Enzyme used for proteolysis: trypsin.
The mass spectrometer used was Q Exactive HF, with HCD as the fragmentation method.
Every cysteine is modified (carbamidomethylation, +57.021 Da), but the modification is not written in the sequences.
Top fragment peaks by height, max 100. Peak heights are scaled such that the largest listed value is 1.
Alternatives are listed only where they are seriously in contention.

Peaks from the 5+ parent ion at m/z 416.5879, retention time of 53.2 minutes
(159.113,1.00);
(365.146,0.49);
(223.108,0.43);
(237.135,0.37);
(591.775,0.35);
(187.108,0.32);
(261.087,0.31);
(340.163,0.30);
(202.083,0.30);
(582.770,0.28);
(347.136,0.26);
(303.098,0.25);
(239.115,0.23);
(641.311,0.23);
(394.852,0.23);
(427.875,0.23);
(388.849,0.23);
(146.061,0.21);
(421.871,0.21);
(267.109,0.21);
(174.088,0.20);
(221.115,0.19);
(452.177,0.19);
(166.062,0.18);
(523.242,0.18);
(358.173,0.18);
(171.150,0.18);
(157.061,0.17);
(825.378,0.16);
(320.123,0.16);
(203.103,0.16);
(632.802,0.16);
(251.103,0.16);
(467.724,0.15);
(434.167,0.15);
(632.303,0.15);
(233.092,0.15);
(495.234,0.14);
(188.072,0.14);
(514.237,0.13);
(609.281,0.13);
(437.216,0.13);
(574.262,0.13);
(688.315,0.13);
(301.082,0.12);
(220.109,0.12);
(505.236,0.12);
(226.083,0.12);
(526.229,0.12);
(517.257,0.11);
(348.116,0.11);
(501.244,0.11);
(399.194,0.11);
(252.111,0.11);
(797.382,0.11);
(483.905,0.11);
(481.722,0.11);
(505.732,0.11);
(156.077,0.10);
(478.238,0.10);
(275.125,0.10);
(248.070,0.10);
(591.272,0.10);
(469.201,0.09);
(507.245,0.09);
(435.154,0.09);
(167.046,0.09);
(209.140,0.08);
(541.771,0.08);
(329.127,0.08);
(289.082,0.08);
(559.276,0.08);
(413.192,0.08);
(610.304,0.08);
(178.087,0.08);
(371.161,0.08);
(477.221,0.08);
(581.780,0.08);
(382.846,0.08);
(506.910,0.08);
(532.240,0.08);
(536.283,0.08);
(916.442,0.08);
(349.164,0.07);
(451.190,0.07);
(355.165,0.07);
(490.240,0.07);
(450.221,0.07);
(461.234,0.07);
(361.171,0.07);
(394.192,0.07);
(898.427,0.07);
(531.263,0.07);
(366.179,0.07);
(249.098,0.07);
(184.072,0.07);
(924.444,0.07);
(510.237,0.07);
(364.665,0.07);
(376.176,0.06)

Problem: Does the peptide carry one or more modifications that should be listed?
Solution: No modification to report.

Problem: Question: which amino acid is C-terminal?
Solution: Threonine, symbol T.

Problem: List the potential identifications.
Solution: NSYSCSVVHEGLHNHHTT 99%

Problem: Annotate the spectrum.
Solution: 365.146 -> b3, 591.775 -> y10²⁺, 340.163 -> y3-H2O, 202.083 -> b2, 582.770 -> y10-H2O²⁺, 347.136 -> b3-H2O, 239.115 -> y4-H2O²⁺, 641.311 -> y11²⁺, 394.852 -> y10³⁺, 427.875 -> y11³⁺, 174.088 -> a2, 221.115 -> y2, 452.177 -> b4, 523.242 -> y9²⁺, 358.173 -> y3, 203.103 -> y2-H2O, 632.802 -> y11-NH3²⁺, 434.167 -> b4-H2O, 632.303 -> y11-H2O²⁺, 495.234 -> y4, 514.237 -> y9-H2O²⁺, 609.281 -> y5, 437.216 -> int(HEGL), 526.229 -> int(HNHH), 348.116 -> b3-NH3, 591.272 -> y5-H2O, 435.154 -> b4-NH3, 477.221 -> y4-H2O, 916.442 -> y8, 349.164 -> y9³⁺, 898.427 -> y8-H2O, 366.179 -> int(VHE), 184.072 -> b2-H2O, 364.665 -> y6-H2O²⁺, 376.176 -> int(HHT)